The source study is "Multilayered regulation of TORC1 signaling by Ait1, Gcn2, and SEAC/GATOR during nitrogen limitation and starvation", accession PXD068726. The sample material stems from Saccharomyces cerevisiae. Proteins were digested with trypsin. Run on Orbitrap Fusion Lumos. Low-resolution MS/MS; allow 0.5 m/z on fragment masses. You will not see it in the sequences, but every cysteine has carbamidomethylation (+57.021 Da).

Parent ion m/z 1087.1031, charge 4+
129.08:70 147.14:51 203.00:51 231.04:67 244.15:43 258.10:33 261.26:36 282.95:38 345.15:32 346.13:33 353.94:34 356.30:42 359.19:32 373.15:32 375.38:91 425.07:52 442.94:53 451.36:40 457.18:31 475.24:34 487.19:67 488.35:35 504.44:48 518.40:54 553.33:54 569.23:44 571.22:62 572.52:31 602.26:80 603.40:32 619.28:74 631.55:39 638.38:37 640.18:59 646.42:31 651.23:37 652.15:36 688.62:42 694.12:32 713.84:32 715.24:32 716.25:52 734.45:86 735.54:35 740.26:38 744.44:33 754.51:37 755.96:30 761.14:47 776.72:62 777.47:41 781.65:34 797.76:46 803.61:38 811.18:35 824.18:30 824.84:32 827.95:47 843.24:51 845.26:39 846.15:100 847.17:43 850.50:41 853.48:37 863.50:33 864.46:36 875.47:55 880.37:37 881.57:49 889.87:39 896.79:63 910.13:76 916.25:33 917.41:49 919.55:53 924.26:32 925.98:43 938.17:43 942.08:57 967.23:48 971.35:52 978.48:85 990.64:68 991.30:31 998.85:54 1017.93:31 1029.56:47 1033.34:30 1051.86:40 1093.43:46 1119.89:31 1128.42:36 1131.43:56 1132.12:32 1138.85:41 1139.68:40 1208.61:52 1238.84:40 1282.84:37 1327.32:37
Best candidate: DKDGDDDNDNDDDDEDDHNSEGDDDDDDDDDEDDNNEK
Estimated probability: 0.99
Modifications: none
Molecular formula: C157H217N47O99
Order taken from the database: D1-D6, D7-N8, D9-E15, D16-S20, E21-D28, N35-E37
Fragment ions: y1 at 147.14 | y4 at 504.44 | y5 at 619.28 | y6 at 734.45 | y7 at 863.50 | y8 at 978.48 | y9 at 1093.43 | y10 at 1208.61 | y23(2+) at 1327.32 | b6 at 646.42 | b8 at 875.47 | b20(2+) at 1131.43 | y6 13C at 735.54